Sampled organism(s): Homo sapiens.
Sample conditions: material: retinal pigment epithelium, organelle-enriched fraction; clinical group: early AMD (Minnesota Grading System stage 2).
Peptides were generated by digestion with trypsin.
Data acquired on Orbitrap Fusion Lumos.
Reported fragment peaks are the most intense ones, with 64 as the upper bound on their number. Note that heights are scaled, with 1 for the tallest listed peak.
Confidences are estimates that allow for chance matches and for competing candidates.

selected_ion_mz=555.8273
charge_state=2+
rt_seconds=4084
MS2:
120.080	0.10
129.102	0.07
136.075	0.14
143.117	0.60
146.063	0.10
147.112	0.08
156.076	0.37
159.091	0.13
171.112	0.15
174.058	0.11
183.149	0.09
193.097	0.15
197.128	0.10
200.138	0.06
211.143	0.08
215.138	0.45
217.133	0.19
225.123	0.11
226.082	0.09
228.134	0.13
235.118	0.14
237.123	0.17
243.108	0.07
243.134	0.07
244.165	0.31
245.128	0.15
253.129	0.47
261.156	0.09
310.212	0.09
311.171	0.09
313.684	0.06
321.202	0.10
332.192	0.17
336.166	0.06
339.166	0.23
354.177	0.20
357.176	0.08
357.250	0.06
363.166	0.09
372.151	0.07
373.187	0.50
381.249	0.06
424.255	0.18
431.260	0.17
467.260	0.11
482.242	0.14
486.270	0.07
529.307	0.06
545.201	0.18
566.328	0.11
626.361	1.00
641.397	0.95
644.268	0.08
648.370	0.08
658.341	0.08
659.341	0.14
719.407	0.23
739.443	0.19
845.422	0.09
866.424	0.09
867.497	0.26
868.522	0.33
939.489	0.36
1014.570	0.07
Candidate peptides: {"ELGGIPIVANK": "99%"}
PTMs: none; Species: Homo sapiens; Precursor neutral mass: 1109.640 Da; Residues whose order the peaks leave open: E1-L2, P6-I7
Fragment assignments:
129.10: y1-H2O
147.11: y1
215.14: a2
225.12: b2-H2O
243.13: b2
261.16: y2
310.21: PIV internal
321.20: y6²⁺
332.19: y3
339.17: b4-H2O
357.18: b4
381.25: GIPI internal
431.26: y4
641.40: y6
868.52: y9
Probable co-eluting peptide: GLGYAQYLPK, 2+, precursor 555.30. Ions: b2 171.11, b3 228.13, y2 244.17, y3 357.25, y5 648.37, y6 719.41, y8 939.49